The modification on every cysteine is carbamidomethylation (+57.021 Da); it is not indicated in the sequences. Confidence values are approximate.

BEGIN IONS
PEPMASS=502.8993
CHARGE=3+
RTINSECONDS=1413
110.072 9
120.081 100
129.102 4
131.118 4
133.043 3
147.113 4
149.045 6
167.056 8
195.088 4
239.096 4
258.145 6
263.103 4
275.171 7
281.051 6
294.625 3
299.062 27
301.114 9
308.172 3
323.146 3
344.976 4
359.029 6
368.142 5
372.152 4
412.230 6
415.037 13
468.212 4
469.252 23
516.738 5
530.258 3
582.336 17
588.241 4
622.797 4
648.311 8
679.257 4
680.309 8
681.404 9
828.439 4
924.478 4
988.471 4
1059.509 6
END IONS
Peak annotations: 110.072: imm H | 120.081: imm F | 129.102: y1-18 | 133.043: imm C(cam) | 147.113: y1 | 195.088: int GH | 258.145: y2-17 | 263.103: b2 | 275.171: y2 | 301.114: int N[+0.9840]GQ | 308.172: int IGH | 323.146: int GHQ | 372.152: int N[+0.9840]GQA | 412.230: y3 | 469.252: y4 | 530.258: y9^2 | 582.336: y5 | 622.797: y11^2 | 648.311: y12-64^2 | 679.257: b6 | 680.309: y12^2 | 681.404: y6 | 828.439: y7 | 924.478: y8-64 | 988.471: y8 | 1059.509: y9
Matches:
1. FN[+0.9840]GQACM[+15.9949]VIGHQK: 99%
Modifications: deamidation on N2 and oxidation on M7
Error: +0.4 ppm
Backbone bonds with an ion: 11 of 12
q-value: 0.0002
From protein: Acetyl-coenzyme A carboxylase carboxyl transferase subunit alpha (accA, Q0KCA7)
Residues: 105-117
Observed mass: 1505.676 Da

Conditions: The sample was obtained from Cupriavidus necator H16. Recorded for this sample: strain: H16 (DSM 428); genome: GCA_000009285.2; material: whole cells; setting: chemostat steady state; medium: minimal medium, ammonium limitation (fructose carbon source); dilution rate: 0.20 per hour. enzyme=trypsin. Which instrument and fragmentation? Q Exactive HF and HCD.